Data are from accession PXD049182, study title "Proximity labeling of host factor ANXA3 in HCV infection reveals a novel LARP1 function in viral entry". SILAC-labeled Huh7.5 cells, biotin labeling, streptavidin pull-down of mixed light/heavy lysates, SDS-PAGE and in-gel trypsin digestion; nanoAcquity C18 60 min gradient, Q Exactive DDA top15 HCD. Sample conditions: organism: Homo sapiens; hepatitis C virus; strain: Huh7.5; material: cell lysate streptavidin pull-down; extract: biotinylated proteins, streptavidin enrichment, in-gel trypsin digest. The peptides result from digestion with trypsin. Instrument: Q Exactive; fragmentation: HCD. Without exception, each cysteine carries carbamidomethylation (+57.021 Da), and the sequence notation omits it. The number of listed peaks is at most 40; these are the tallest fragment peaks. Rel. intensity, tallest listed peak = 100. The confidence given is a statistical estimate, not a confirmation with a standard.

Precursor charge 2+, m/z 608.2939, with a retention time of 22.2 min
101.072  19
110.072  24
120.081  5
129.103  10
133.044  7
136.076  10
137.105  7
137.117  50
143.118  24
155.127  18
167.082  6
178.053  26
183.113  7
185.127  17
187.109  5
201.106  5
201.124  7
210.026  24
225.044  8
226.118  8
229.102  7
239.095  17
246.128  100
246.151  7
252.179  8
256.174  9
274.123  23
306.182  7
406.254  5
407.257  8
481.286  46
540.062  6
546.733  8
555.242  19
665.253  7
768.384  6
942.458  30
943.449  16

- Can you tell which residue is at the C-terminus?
  Lysine (K).

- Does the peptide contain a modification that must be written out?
  Yes. On the peptide: a heavy SILAC label on K11.

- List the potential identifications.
  CLSSATDPQTK(+8.01)
Reliability: 99%

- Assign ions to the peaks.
  101.07,imm Q
133.04,a1
137.12,y1-H2O
155.13,y1
246.13,a2
256.17,y2
274.12,b2
481.29,y4
768.38,y7
942.46,y9

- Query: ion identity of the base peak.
  The peak at m/z 246.128 comes from a2, that is, the first 2 residues (CL), charge 1+, minus CO.

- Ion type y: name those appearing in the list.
  y1, y2, y4, y7 and y9.

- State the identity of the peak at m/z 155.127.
  The ion y1 accounts for m/z 155.127: the last residue (K), charge 1+.